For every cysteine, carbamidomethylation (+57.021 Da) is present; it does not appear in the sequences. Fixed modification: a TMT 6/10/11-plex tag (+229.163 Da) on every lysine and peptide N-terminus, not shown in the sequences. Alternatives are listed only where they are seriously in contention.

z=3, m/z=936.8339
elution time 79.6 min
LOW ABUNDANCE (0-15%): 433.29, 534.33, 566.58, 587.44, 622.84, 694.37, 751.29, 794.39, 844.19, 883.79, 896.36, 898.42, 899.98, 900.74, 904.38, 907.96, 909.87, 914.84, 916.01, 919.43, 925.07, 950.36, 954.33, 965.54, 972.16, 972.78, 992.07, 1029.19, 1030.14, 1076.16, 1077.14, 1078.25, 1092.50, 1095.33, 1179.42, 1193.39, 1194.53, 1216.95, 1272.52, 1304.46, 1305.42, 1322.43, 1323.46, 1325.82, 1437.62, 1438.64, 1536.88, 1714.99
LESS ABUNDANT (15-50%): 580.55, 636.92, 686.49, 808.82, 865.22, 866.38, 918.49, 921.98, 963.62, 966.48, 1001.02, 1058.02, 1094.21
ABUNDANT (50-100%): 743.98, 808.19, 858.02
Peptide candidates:
- KHGCAFLVDEVQTGGGCTGK - 0.99
Modified residues: only the fixed ones | Elemental formula: C112[13C]12H201N30[15N]3O36S2 | Monoisotopic mass: 2807.4667 Da | Precursor mass error: +4.7 ppm | Matched intensity: 80% | Bond coverage: 14 of 19 | Species: Homo sapiens | Stretches of unproven order: H2-F6, T18-G19
Ion assignments: 534.33 [y3] | 580.55 [b6++] | 587.44 [b1] | 636.92 [b7++] | 686.49 [b8++ or b15+++] | 694.37 [y4] | 743.98 [b9++] | 751.29 [y5] | 808.19 [y6] | 808.82 [b10++] | 858.02 [b11++] | 865.22 [y7] | 866.38 [y7 M+1] | 921.98 [b12++] | 963.62 [b13-H2O++] | 966.48 [y8] | 972.16 [b13++] | 992.07 [b14-H2O++] | 1001.02 [b14++] | 1029.19 [b15++] | 1058.02 [b16++] | 1094.21 [y9] | 1095.33 [y9 M+1] | 1179.42 [b18-H2O++] | 1193.39 [y10] | 1194.53 [y10 M+1] | 1216.95 [b19++] | 1272.52 [b7] | 1304.46 [y11-H2O] | 1305.42 [y11-H2O M+1] | 1322.43 [y11] | 1323.46 [y11 M+1] | 1437.62 [y12] | 1438.64 [y12 M+1] | 1714.99 [b11]

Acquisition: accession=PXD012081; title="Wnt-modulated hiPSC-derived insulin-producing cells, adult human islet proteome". Derived from Homo sapiens. Conditions of this sample: run type: fraction series; material: hiPSC-derived pancreatic endocrine cells and adult pancreatic islets (mixed in TMT pool); extract: basic pH reversed-phase peptide fraction. Proteolysis was carried out with trypsin. Spectra were recorded on Orbitrap Fusion using CID fragmentation. Fragment masses are of low resolution, good to about 0.5 m/z.